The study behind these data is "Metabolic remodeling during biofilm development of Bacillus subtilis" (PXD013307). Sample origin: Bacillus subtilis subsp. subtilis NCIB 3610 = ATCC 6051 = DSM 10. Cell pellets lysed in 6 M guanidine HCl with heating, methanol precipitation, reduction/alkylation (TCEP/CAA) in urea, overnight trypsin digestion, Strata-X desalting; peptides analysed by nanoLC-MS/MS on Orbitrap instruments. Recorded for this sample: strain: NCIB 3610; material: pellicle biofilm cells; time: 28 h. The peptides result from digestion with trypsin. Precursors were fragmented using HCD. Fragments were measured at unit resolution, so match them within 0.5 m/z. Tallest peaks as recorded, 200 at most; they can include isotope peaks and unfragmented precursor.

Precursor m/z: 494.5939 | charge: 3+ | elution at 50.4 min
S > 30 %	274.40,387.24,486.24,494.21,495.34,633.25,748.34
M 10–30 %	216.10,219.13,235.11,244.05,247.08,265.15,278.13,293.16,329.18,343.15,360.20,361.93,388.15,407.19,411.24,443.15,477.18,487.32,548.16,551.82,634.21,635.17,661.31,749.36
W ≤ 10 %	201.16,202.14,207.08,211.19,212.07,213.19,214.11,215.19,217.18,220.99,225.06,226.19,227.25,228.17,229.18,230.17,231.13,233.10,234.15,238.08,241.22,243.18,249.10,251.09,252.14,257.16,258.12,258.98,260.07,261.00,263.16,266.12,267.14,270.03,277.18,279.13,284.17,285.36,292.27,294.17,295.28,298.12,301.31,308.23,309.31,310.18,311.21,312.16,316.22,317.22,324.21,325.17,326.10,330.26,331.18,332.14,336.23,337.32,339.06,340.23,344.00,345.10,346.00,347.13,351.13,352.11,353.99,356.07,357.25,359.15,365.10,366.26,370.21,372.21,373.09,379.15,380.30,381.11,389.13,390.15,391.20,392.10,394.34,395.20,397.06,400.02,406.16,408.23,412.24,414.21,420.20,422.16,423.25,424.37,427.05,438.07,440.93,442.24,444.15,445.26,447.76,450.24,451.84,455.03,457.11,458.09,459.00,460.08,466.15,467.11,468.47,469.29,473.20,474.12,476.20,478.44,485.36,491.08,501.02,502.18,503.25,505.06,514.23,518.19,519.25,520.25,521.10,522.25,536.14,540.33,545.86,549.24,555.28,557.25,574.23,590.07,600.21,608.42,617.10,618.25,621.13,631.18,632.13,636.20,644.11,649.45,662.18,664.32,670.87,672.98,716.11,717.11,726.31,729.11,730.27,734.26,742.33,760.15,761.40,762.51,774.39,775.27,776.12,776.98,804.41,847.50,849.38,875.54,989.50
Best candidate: EYIDNVDFVIVR, probability 99%
PTMs: none
Error: +2.5 ppm
Backbone bonds with an ion: 8 of 11
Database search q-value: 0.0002
Protein: 3-isopropylmalate dehydrogenase (leuB, P05645)
Neutral mass: 1480.760 Da
Ions assigned: [(387.24, "y3"), (486.24, "y4"), (633.25, "y5"), (748.34, "y6"), (548.16, "b9^2+"), (635.17, "b5"), (634.21, "y5 iso1"), (487.32, "y4 iso1"), (749.36, "y6 iso1"), (293.16, "b2"), (636.20, "b5 iso1"), (521.10, "b4"), (406.16, "b3"), (734.26, "b6")]